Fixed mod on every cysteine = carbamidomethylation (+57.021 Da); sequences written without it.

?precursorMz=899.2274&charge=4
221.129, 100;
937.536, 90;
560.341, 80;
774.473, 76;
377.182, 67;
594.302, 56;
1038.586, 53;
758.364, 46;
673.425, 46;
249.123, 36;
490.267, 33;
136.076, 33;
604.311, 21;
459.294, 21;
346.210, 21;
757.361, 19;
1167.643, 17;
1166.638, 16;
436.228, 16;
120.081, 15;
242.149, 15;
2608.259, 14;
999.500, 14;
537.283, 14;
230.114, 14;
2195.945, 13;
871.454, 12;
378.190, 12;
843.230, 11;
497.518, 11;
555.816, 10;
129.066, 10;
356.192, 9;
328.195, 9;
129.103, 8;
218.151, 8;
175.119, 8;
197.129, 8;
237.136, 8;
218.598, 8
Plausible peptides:
  TFQINPTSGSLHLKAQLDYEAIQTYTLTIQAK (0.90)
Elemental formula: C162H257N41O51
Cleavages seen: 13 of 31
Protein match: Protocadherin beta-7 (PCDHB7, Q9Y5E2)
Neutral mass: 3592.880 Da
Peak assignments:
120.081  imm F
129.103  y_1-H2O
136.076  imm Y
218.151  y_2
221.129  a_2
230.114  internal QT
242.149  internal QI
249.123  b_2
346.210  y_3
356.192  internal QIN
377.182  b_3
459.294  y_4
490.267  b_4
560.341  y_5
604.311  b_5
673.425  y_6
774.473  y_7
937.536  y_8
1038.586  y_9
1166.638  y_10
1167.643  y_10 isotope

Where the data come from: The sample is from Homo sapiens. The sample was digested using trypsin. Method used for fragmentation: HCD.